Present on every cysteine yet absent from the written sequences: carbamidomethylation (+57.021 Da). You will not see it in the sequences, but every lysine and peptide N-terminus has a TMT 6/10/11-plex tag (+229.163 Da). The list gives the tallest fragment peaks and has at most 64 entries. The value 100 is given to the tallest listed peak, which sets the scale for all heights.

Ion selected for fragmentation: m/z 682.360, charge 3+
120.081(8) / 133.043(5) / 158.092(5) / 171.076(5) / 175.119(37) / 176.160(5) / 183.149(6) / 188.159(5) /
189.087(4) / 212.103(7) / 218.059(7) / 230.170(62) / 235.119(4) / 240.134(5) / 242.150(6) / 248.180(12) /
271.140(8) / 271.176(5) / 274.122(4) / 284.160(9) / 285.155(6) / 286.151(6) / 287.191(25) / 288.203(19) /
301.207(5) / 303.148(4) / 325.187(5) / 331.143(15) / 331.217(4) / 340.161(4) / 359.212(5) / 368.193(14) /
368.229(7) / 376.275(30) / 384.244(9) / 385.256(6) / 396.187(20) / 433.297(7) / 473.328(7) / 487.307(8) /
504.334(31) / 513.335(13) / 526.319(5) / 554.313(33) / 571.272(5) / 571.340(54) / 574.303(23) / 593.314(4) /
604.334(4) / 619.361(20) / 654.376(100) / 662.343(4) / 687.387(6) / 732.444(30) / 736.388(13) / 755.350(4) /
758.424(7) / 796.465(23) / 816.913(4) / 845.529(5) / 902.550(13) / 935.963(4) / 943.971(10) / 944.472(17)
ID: AASDIAMTELAPTHPIR + a sodium ion in place of a proton (+21.982 Da) (site open)
How sure: 40%
Lower-ranked matches: n/a
Peak labels: 175.119 y1 +R, 288.203 y2 +I, 385.256 y3 +P, 736.388 y13^2, 301.207 b1 +A, 574.303 b4 +ASD, 687.387 b5 +I, 758.424 b6 +A, 158.092 y1-NH3, 271.176 y2-NH3, 368.229 y3-NH3, 230.170 intact tag

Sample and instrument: Source species: Haliotis discus hannai. Enzyme: trypsin. Recorded with HCD fragmentation (instrument: LTQ FT).